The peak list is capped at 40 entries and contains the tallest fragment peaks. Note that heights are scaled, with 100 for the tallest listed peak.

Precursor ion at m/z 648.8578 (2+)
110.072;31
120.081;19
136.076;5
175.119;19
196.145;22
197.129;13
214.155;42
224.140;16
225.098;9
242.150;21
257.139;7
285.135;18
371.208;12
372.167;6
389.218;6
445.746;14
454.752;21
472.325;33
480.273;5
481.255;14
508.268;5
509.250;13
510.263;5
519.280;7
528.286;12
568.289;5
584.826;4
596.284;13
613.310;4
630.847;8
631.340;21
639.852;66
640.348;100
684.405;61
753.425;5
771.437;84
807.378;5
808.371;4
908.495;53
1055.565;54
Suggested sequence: QIFHSPDLAIR (99%)
Elemental formula: C59H93N17O16
Calculated monoisotopic mass: 1295.6986 Da
Order taken from the database: P6-D7, L8-I10
What each peak is: y_1 (175.119) | y_4 (472.325) | y_6 (684.405) | y_7 (771.437) | y_8 (908.495) | y_8++ (454.752) | y_9 (1055.565) | y_9++ (528.286) | y_10++ (584.826) | b_2 (242.150) | b_3 (389.218) | b_5 (613.310) | y_7-H2O (753.425) | y_8-H2O++ (445.746) | y_9-H2O++ (519.280) | b_2-H2O (224.140) | b_3-H2O (371.208) | b_4-H2O (508.268) | b_4-NH3 (509.250) | b_5-NH3 (596.284) | b_7-H2O (807.378) | b_7-NH3 (808.371) | a_2 (214.155) | precursor-H2O++ (639.852) | precursor-NH3++ (640.348) | int. HS (225.098) | int. FH-CO (257.139) | int. FH (285.135) | int. FHS (372.167) | immonium H (110.072) | immonium F (120.081)

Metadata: The biological source of the sample is Homo sapiens. Conditions of this sample: material: blood plasma. Fragmentation: HCD.